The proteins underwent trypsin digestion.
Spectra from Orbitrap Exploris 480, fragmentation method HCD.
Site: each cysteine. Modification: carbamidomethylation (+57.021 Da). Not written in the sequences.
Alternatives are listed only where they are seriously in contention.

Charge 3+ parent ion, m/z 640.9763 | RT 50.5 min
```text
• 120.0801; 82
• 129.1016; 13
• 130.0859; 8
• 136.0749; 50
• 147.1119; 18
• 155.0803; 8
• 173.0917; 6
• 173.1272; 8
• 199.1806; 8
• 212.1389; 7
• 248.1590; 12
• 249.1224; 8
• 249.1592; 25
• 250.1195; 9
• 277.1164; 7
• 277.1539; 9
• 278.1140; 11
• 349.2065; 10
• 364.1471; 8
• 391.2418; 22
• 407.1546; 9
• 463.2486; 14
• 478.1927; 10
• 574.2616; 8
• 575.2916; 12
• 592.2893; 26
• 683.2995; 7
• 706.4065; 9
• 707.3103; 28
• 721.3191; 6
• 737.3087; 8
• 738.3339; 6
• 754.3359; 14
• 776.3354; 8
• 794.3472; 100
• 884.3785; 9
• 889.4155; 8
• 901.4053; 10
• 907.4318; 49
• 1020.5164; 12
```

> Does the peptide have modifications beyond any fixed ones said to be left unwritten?
No, nothing to report.

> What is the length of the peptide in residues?
16 residues in total.

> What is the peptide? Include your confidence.
YLNYEAFLLSDENTTK
Match confidence: confident

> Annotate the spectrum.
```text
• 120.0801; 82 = imm. F
• 129.1016; 13 = y1-H2O
• 130.0859; 8 = y1-NH3
• 136.0749; 50 = imm. Y
• 147.1119; 18 = y1
• 155.0803; 8 = ?
• 173.0917; 6 = ?
• 173.1272; 8 = ?
• 199.1806; 8 = ?
• 212.1389; 7 = ?
• 248.1590; 12 = y2
• 249.1224; 8 = ?
• 249.1592; 25 = a2
• 250.1195; 9 = internal NY-CO
• 277.1164; 7 = ?
• 277.1539; 9 = b2
• 278.1140; 11 = internal NY
• 349.2065; 10 = y3
• 364.1471; 8 = internal YEA
• 391.2418; 22 = ?
• 407.1546; 9 = internal NYE
• 463.2486; 14 = y4
• 478.1927; 10 = internal NYEA
• 574.2616; 8 = ?
• 575.2916; 12 = y10-H2O(2+)
• 592.2893; 26 = y5
• 683.2995; 7 = b5
• 706.4065; 9 = ?
• 707.3103; 28 = y6
• 721.3191; 6 = ?
• 737.3087; 8 = b6-NH3
• 738.3339; 6 = ?
• 754.3359; 14 = b6
• 776.3354; 8 = y7-H2O
• 794.3472; 100 = y7
• 884.3785; 9 = b7-NH3
• 889.4155; 8 = y8-H2O
• 901.4053; 10 = b7
• 907.4318; 49 = y8
• 1020.5164; 12 = y9
```